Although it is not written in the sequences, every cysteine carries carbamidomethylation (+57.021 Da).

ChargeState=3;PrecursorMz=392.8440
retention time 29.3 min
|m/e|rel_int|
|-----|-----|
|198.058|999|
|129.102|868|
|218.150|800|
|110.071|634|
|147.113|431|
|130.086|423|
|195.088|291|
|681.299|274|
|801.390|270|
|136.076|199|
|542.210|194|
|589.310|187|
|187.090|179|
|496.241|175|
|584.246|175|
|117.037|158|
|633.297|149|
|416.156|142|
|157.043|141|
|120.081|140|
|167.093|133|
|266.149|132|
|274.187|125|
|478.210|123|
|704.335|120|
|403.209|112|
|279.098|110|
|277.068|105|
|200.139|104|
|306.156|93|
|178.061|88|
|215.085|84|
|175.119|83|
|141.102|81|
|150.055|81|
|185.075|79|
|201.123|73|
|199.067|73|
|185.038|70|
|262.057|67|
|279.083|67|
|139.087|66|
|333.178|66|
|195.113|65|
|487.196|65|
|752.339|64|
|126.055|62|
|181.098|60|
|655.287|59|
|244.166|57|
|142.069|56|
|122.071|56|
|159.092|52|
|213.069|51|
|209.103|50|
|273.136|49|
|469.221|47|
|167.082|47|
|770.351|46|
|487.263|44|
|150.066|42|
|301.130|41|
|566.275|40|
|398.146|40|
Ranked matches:
1) MM[Oxidation]PPAHYDAK - leaning, 65%
2) M[Oxidation]MPPAHYDAK - doubtful, 35%
Organism: Homo sapiens
Assignments (first sequence): 110.071 = H immonium, 129.102 = y1-H2O, 130.086 = y1-NH3, 136.076 = Y immonium, 147.113 = y1, 167.093 = y3^2, 200.139 = y2-H2O, 201.123 = y2-NH3, 215.085 = b2-CH4SO, 218.150 = y2, 266.149 = int. PPA, 279.083 = b2, 306.156 = int. PAH, 333.178 = y3, 403.209 = int. PPAH, 416.156 = int. HYD, 469.221 = int. PAHY, 487.196 = int. AHYD, 496.241 = y4, 566.275 = int. PPAHY, 584.246 = int. PAHYD, 633.297 = y5, 655.287 = int. PAHYDA, 681.299 = int. PPAHYD, 704.335 = y6, 801.390 = y7

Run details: The sample originates from Homo sapiens. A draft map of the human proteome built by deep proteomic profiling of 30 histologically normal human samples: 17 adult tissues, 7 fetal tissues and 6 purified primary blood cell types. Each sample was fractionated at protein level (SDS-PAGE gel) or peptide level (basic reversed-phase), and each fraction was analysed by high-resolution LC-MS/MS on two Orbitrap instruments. Sample details: clinical group: histologically normal; time: adult; material: liver; extract: basic reversed-phase peptide fractionation; method: basic reversed-phase fractionation, LTQ Orbitrap Elite; fraction: 03. Fragmentation was done with HCD.